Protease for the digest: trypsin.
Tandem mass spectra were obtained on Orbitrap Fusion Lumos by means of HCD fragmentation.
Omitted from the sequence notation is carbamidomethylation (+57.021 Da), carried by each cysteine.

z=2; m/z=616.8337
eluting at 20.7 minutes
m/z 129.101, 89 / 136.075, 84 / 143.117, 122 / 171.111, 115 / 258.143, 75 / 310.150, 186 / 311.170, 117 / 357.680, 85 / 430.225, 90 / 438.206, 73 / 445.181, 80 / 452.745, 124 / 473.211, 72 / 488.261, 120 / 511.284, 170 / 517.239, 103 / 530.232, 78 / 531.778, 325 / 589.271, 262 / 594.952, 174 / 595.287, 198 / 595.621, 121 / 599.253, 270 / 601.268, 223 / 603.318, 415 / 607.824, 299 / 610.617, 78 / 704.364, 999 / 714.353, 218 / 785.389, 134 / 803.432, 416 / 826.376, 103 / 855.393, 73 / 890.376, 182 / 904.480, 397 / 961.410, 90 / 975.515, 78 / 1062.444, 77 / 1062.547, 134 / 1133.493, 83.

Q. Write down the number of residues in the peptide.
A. It has 13 residues.

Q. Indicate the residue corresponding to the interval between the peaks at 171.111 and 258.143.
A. Subtraction gives 87.032, which matches the residue mass of serine (S) (87.032).

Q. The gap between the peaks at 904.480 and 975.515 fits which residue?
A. They sit 71.035 apart, and that matches alanine (A) (residue mass 71.037).

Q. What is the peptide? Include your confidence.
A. GLSATVTGGQ(+0.98)KGR [90%]

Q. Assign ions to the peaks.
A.
y7	704.36
y8	803.43
y6	603.32
y9	904.48
y11^2	531.78
prec-H2O^2	607.82
b6-H2O	511.28
y11	1062.55
y9^2	452.75
a2	143.12
y10^2	488.26
b4-H2O	311.17
b2	171.11
b5	430.23
y10	975.52
b3	258.14